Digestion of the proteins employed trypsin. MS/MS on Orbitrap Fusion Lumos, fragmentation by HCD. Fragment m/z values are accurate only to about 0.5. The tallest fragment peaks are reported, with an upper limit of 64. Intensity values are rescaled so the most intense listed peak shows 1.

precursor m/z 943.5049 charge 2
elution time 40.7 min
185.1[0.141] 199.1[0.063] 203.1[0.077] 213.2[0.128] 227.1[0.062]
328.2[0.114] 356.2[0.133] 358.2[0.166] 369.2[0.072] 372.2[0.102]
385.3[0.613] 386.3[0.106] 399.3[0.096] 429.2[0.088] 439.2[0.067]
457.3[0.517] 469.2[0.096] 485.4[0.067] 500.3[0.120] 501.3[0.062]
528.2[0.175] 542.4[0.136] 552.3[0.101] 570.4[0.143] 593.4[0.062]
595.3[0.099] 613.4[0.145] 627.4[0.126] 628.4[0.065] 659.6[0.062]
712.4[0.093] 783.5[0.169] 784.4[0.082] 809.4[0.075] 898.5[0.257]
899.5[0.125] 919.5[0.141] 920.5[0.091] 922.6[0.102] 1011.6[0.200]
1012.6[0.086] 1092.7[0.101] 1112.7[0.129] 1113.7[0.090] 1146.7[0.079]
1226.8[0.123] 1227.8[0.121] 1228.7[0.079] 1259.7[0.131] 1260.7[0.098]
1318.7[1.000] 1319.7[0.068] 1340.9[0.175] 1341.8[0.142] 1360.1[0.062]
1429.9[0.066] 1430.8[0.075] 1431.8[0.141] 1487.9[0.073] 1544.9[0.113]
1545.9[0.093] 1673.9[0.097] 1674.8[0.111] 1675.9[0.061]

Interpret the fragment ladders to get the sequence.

At charge 2+, a precursor m/z of 943.5049 gives a neutral mass of 1884.995 Da.

y ladder, read from the C-terminal end, beginning with water plus a proton (19.018):
y? 385.3: +366.3 = an unassigned stretch
y? 500.3: +115.0 = D
y? 613.4: +113.1 = L/I
y? 712.4: +99.0 = V
y? 783.5: +71.1 = A
y? 898.5: +115.0 = D
y? 1011.6: +113.1 = L/I
y? 1112.7: +101.1 = T
y? 1226.8: +114.1 = N
y? 1340.9: +114.1 = N
y? 1487.9: +147.0 = F
y? 1544.9: +57.0 = G
y? 1673.9: +129.0 = E
Gap from the last y ion to MH+: 212.1 = perhaps D + P, or L/I + V (order unknown)

The b series goes from the N-terminus, and its starting value is a proton (1.007):
b2 213.2: +212.2 = perhaps D + P, or L/I + V (order unknown)
b? 399.3: +186.1 = perhaps W, or A + D, or E + G, or S + V (order unknown)

These steps get as far as [gap 212.2]EGFNNTLDAVLD[gap 366.3], leaving the gaps open. L stands for leucine or isoleucine, which have the same mass.

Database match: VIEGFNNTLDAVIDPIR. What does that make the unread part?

The gap of 212.2 is VI, calculated 212.152.
The gap of 366.3 is PIR, calculated 366.238.
Total: 1884.995 Da calculated, 1884.995 Da from the precursor.

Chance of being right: 0.99
Matched peaks:
385.3 → y3
898.5 → y8
1011.6 → y9
528.2 → b5-18
1340.9 → y12
783.5 → y7
613.4 → y5
1341.8 → y12 M+1
185.1 → a2
1112.7 → y10
213.2 → b2
899.5 → y8 M+1
1226.8 → y11
500.3 → y4
1544.9 → y14
1674.8 → y15 M+1
386.3 → y3 M+1
595.3 → y5-18
1673.9 → y15
399.3 → b4
712.4 → y6
1545.9 → y14 M+1
1113.7 → y10 M+1
1012.6 → y9 M+1
784.4 → y7 M+1
1146.7 → a11
1487.9 → y13